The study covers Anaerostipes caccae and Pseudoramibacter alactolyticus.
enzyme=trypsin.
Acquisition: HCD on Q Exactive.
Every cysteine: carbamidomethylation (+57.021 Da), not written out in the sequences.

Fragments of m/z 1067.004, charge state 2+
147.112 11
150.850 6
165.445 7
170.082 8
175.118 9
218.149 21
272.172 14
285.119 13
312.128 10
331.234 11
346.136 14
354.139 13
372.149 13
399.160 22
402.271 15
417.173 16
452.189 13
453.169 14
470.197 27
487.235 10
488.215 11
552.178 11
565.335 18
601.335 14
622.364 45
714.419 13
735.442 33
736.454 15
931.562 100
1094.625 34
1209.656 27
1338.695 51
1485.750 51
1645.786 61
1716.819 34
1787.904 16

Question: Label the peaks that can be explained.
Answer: {"931.562": "y9", "1645.786": "y14", "1338.695": "y12", "1485.750": "y13", "622.364": "y6", "1716.819": "y15", "1094.625": "y10", "735.442": "y7", "470.197": "b6-H2O", "1209.656": "y11", "399.160": "b5-H2O", "218.149": "y2", "565.335": "y5", "417.173": "b5", "402.271": "y4", "346.136": "b4", "601.335": "PVLGYA internal", "331.234": "y3", "488.215": "b6", "552.178": "CFED internal", "147.112": "y1"}

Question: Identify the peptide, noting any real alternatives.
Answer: SGNSAACFEDYPVLGYAIAK
Probability correct: 0.99

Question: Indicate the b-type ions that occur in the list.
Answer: b4, b5 and b6.

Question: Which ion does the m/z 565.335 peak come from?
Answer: That peak, m/z 565.335, is y5: the last 5 residues (YAIAK), charge 1+.

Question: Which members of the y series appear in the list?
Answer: y1, y2, y3, y4, y5, y6, y7, y9, y10, y11, y12, y13, y14 and y15.

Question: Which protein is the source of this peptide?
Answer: ABC transporter, substrate-binding protein, family 3 (HMP0721_1730, E6MI25, Pseudoramibacter alactolyticus), residues 184 to 203.